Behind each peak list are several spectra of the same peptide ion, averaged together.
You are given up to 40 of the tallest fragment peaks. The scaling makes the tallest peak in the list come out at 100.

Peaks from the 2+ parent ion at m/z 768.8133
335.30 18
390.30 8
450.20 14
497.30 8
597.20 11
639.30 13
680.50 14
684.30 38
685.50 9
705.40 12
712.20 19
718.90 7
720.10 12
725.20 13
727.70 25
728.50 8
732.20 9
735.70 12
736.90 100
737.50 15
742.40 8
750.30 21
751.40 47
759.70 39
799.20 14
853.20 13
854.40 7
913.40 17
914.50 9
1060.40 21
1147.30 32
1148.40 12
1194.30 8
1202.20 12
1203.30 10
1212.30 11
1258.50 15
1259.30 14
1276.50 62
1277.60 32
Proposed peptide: LM[+15.9949]ESM[+15.9949]NDSFDSTK - 0.99
Modifications: oxidation on M2 and oxidation on M5 | Molecular formula: C61H97N15O27S2 | Monoisotopic mass: 1535.6120 Da | Explained intensity: 51% | Protein's organism: Schizosaccharomyces pombe | Residues the ladder does not order: S11-K13
Peaks accounted for: 335.30 (y3) | 390.30 (b3) | 450.20 (y4) | 597.20 (y5) | 684.30 (y6) | 712.20 (y12 2+) | 759.70 (precursor-H2O 2+) | 799.20 (y7) | 853.20 (b7) | 913.40 (y8) | 914.50 (y8 M+1) | 1060.40 (y9) | 1147.30 (y10) | 1148.40 (y10 M+1) | 1258.50 (y11-H2O) | 1259.30 (y11-H2O M+1) | 1276.50 (y11) | 1277.60 (y11 M+1)

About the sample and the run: The biological source of the sample is Schizosaccharomyces pombe. Fragment ions were generated by CID. Fragment tolerance: 0.5 m/z.